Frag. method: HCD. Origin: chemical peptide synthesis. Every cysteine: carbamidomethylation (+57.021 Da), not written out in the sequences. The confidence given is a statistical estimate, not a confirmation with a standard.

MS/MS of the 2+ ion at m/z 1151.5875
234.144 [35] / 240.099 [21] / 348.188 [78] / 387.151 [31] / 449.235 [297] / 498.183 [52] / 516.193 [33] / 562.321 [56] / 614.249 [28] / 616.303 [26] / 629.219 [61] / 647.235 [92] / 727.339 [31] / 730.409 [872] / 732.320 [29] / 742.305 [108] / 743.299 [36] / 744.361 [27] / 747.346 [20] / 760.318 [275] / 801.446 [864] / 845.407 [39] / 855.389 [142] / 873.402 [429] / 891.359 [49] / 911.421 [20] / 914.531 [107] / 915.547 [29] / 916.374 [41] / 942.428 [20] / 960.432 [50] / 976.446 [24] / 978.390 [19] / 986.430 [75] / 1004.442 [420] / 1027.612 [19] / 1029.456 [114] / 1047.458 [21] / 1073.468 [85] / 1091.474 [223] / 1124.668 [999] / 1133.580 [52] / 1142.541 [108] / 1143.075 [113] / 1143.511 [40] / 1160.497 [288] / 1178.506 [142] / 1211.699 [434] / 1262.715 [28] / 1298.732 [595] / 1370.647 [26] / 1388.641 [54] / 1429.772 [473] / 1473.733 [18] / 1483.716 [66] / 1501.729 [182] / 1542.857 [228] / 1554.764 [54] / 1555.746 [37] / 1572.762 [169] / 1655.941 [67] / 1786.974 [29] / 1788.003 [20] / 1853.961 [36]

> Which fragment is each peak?
234.144 [y2] | 348.188 [y3] | 449.235 [y4] | 562.321 [y5] | 730.409 [y7] | 801.446 [y8] | 914.531 [y9] | 1027.612 [y10] | 1124.668 [y11] | 1211.699 [y12] | 1298.732 [y13] | 1429.772 [y14] | 1542.857 [y15] | 1655.941 [y16] | 1786.974 [y17] | 387.151 [b3] | 516.193 [b4] | 647.235 [b5] | 760.318 [b6] | 873.402 [b7] | 1004.442 [b8] | 1091.474 [b9] | 1178.506 [b10] | 1388.641 [b12] | 1501.729 [b13] | 1572.762 [b14] | 240.099 [b2-H2O] | 498.183 [b4-H2O] | 629.219 [b5-H2O] | 742.305 [b6-H2O] | 743.299 [b6-NH3] | 855.389 [b7-H2O] | 986.430 [b8-H2O] | 1073.468 [b9-H2O] | 1160.497 [b10-H2O] | 1483.716 [b13-H2O] | 1554.764 [b14-H2O] | 1555.746 [b14-NH3] | 732.320 [a6] | 845.407 [a7] | 976.446 [a8] | 1473.733 [a13] | 1143.075 [precursor-NH3++]

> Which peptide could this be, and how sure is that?
EQEEMLLMSSPLIAPAITNSK
Conf.: near certain